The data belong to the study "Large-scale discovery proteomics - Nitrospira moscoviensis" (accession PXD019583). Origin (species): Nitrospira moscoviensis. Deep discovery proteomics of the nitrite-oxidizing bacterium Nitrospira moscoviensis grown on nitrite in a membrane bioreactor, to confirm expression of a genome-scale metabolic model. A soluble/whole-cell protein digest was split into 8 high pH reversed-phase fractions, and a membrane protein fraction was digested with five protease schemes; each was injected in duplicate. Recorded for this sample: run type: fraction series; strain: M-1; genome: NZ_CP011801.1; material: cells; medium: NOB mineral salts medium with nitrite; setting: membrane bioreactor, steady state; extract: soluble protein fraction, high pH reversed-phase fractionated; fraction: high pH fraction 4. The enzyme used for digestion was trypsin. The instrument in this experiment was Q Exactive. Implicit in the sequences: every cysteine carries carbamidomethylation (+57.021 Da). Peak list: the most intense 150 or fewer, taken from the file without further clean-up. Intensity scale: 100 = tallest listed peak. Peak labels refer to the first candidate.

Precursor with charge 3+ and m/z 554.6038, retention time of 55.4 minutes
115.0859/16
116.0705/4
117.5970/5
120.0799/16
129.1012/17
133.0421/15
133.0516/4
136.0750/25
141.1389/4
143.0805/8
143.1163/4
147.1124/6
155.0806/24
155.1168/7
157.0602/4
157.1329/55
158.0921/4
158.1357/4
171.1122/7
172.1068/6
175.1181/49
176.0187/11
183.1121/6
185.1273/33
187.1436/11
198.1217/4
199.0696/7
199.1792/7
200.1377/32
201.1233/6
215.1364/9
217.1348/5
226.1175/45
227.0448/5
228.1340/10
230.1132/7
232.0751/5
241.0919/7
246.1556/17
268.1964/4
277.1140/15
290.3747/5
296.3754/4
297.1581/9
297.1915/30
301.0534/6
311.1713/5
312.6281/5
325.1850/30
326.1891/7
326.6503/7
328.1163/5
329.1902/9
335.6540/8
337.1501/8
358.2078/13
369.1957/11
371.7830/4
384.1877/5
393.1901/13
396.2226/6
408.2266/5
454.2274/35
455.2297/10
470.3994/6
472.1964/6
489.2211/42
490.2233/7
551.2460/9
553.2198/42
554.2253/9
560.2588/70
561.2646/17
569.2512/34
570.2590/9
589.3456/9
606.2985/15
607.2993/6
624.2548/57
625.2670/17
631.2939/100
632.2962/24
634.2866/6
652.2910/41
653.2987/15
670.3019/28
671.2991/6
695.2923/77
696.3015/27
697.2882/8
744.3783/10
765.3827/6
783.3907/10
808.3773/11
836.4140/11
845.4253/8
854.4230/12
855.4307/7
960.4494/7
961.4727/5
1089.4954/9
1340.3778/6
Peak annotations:
C(cam) immonium: 133.0421
a2: 157.1329
y1-NH3: 158.0921
a2 isotope: 158.1357
y1: 175.1181
b2: 185.1273
internal-APG: 226.1175
internal-GAV: 228.1340
y2: 246.1556
y4++: 277.1140
y5++: 312.6281
internal-PGAV: 325.1850
internal-PGAV isotope: 326.1891
y3-CH4SO: 329.1902
y3: 393.1901
internal-PGAVE: 454.2274
internal-PGAVE isotope: 455.2297
y4-CH4SO: 489.2211
y4-CH4SO isotope: 490.2233
y5-CH4SO: 560.2588
y5-CH4SO isotope: 561.2646
internal-PGAVED: 569.2512
internal-PGAVED isotope: 570.2590
y5: 624.2548
y6-CH4SO: 631.2939
y6-CH4SO isotope: 632.2962
y6: 695.2923
y6 isotope: 696.3015
y7-CH4SO: 744.3783
y7: 808.3773
b9-H2O: 836.4140
y8-CH4SO: 845.4253
b9: 854.4230
b9 isotope: 855.4307
y9-CH4SO: 960.4494
y10-CH4SO: 1089.4954
Candidate: IAPGAVEDTLAACM[Oxidation]AR
Confidence: 99%
Formula: C68H116N20O24S2 | Calculated mass: 1660.7913 Da | Intensity explained: 57% | Bond coverage: 8 of 15 | Protein's organism: Nitrospira moscoviensis | Precursor neutral mass: 1660.790 Da | Order taken from the database: I1-A2, P3-T9